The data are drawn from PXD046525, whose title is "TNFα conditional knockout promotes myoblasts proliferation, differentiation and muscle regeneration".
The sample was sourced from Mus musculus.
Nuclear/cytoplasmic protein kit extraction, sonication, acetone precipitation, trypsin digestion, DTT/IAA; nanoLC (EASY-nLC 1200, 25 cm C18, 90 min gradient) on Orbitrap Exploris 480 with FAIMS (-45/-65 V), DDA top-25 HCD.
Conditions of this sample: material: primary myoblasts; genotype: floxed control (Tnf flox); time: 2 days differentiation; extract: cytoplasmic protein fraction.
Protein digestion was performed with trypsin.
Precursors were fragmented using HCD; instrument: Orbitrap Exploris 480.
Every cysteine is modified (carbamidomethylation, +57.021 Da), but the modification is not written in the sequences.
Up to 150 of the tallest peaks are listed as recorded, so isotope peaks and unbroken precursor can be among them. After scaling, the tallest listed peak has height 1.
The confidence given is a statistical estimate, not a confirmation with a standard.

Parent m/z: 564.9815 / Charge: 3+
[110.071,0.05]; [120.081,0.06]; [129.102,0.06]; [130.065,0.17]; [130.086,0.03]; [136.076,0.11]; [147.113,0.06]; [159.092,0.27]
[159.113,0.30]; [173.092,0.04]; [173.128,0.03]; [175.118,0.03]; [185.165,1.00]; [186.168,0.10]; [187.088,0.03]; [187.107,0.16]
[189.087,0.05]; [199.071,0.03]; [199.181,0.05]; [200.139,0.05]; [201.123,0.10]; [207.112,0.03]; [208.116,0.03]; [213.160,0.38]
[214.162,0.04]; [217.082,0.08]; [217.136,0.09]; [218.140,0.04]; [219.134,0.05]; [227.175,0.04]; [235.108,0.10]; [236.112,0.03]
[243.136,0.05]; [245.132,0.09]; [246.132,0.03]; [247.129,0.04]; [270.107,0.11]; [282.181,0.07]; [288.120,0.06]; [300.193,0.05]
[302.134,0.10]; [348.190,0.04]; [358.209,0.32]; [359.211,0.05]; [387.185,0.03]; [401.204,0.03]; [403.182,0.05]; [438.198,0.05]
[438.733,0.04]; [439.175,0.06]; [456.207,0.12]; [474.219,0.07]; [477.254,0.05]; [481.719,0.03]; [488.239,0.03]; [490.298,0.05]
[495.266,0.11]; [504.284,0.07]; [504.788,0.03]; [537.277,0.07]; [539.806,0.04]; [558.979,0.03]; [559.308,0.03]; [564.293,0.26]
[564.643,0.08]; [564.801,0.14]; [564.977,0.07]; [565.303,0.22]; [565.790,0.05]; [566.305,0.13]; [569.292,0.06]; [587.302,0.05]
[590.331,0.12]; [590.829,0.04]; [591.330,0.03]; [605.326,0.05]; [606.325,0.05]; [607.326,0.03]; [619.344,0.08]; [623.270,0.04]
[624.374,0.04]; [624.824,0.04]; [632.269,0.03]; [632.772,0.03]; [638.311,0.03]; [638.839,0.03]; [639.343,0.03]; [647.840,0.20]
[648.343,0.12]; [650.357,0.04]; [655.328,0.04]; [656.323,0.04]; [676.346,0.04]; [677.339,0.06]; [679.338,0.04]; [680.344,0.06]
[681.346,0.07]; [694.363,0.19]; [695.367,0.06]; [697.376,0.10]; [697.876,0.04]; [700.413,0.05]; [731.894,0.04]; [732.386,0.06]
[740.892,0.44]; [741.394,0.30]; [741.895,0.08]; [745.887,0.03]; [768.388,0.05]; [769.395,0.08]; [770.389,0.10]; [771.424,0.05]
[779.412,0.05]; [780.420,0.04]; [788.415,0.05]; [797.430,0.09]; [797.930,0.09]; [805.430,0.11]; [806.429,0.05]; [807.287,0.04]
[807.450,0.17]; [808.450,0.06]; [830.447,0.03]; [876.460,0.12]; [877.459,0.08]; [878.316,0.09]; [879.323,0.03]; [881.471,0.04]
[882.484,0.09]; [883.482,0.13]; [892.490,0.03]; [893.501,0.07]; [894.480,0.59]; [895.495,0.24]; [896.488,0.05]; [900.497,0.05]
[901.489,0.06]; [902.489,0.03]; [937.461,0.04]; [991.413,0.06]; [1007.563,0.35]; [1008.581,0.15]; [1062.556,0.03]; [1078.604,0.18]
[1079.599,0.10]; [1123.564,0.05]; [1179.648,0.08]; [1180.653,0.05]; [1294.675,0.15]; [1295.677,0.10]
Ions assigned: 110.071 imm. H, 129.102 y1-18, 130.086 y1-17, 147.113 y1, 159.113 int SV-28, 173.092 int TA, 173.128 int LS-28, 185.165 a2, 186.168 a2 iso1, 187.107 int SV, 189.087 int DT-28, 199.071 int DT-18, 201.123 int LS, 213.160 b2, 214.162 b2 iso1, 217.082 int DT, 270.107 int DTA-18, 282.181 b3-18, 288.120 int DTA, 300.193 b3, 302.134 int SVD, 358.209 y3, 359.211 y3 iso1, 387.185 int VDTA, 401.204 int DTAL, 403.182 int SVDT, 477.254 y4-18, 495.266 y4, 504.284 y9^2, 504.788 y9^2 iso1, 539.806 y10^2, 558.979 parent-18^3, 559.308 parent-18^3 iso1, 564.977 parent^3, 590.331 y11^2, 590.829 y11^2 iso1, 591.330 y11^2 iso2, 638.839 y12-18^2, 639.343 y12-18^2 iso1, 647.840 y12^2, 648.343 y12^2 iso1, 677.339 y6-17, 694.363 y6, 695.367 y6 iso1, 697.376 y13^2, 697.876 y13^2 iso1, 740.892 y14^2, 741.394 y14^2 iso1, 741.895 y14^2 iso2, 797.430 y15^2, 797.930 y15^2 iso1, 807.450 y7, 808.450 y7 iso1, 894.480 y8, 1007.563 y9, 1078.604 y10, 1079.599 y10 iso1, 1179.648 y11, 1180.653 y11 iso1, 1294.675 y12, 1295.677 y12 iso1
Peptide: VLSVDTALSIQAHPNK, 0.99
Calculated monoisotopic mass: 1691.9206 Da
Precursor mass error: +1.2 ppm
Source protein: Mannose-6-phosphate isomerase (Mpi, Q924M7)
Position in protein: 100-115
Protein's organism: Mus musculus
Precursor neutral mass: 1691.923 Da